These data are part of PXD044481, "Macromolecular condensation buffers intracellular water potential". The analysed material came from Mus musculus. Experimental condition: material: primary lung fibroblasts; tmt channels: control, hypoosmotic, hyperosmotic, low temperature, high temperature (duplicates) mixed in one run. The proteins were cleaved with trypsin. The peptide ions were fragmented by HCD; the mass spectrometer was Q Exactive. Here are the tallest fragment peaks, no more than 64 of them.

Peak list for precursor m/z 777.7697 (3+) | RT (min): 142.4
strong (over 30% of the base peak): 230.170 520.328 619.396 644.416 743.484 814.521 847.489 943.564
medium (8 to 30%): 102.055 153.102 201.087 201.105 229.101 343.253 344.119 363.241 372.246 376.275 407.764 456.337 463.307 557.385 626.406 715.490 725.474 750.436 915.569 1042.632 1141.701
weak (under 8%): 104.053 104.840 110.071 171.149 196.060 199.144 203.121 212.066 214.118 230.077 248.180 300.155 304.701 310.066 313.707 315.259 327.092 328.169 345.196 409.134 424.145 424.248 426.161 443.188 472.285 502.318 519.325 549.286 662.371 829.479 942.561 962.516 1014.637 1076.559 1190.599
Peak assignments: y1 +K(+229.16) 376.275, y2 +S 463.307, y3 +G 520.328, y4 +V 619.396, y5 +M 750.436, y6 +P 847.489, y6++ 424.248, y7 +D 962.516, y8 +N 1076.559, y9 +N 1190.599, b1 +(+229.16)-L 343.253, b2 +I 456.337, b3 +T 557.385, b4 +S 644.416, b5 +V 743.484, b6 +A 814.521, b7 +E 943.564, b8 +V 1042.632, b9 +V 1141.701, y3-H2O 502.318, y6-H2O 829.479, b4-H2O 626.406, b5-H2O 725.474, a1 315.259, a5 715.490, a7 915.569, a8 1014.637, internal VV-CO 171.149, internal VV 199.144, internal AE 201.087, internal PM-CO 201.105, internal VN 214.118, internal PM 229.101, internal ND 230.077, internal VAE 300.155, internal PMV 328.169, internal NND 344.119, internal VNND 443.188, E immonium 102.055, M immonium 104.053, tag ion 230.170
Matches:
  (+229.16)-LITSVAEVVNNDPMVGSK(+229.16)	99%
Modified residues: a TMT 6/10/11-plex tag on the N-terminus and a TMT 6/10/11-plex tag on K18
Formula: C96[13C]8H177N23[15N]2O32S
Calculated mass: 2330.2921 Da
Error: -2.1 ppm
Explained intensity: 86%
From protein: Glycogen phosphorylase, liver form (Pygl, Q9ET01)
Taxon: Mus musculus
Neutral mass: 2330.287 Da